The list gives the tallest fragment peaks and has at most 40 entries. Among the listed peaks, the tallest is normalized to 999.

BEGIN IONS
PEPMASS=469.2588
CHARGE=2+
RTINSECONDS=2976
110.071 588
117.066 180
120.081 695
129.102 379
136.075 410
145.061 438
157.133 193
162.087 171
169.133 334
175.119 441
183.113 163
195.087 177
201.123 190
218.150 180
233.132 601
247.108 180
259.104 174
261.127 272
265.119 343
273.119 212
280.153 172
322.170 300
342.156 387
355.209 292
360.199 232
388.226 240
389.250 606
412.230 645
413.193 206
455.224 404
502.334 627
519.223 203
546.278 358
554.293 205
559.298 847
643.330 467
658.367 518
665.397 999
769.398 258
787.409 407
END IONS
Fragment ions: {"175.119": "y1", "389.250": "y3", "502.334": "y4", "665.397": "y5", "145.061": "b2", "273.119": "b3", "388.226": "y6-H2O^2", "117.066": "a2", "136.075": "Y immonium"}
Candidate sequences:
  SGQYITLR (firm, 99%)
Modifications: none | Calculated mass: 936.5029 Da | Error: +0.2 ppm | Matched intensity: 28% | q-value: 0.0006 | Protein: Arginine--tRNA ligase (argS, A0A857DLB7) | Position in protein: 390-397 | Organism: Dehalobacter restrictus | Precursor neutral mass: 936.503 Da | Residues the ladder does not order: S1-G2, T6-L7
Another precursor seems to contribute: M(+15.99)LSGGGVEVFGHAK, charge 3, m/z 468.90; its peaks: y2 218.150, b2 261.127, y3 355.209, y4 412.230, b6 519.223, y5 559.298, y6 658.367, y7 787.409

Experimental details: The digest was prepared with trypsin. Precursors were fragmented using HCD; instrument: Orbitrap Exploris 480.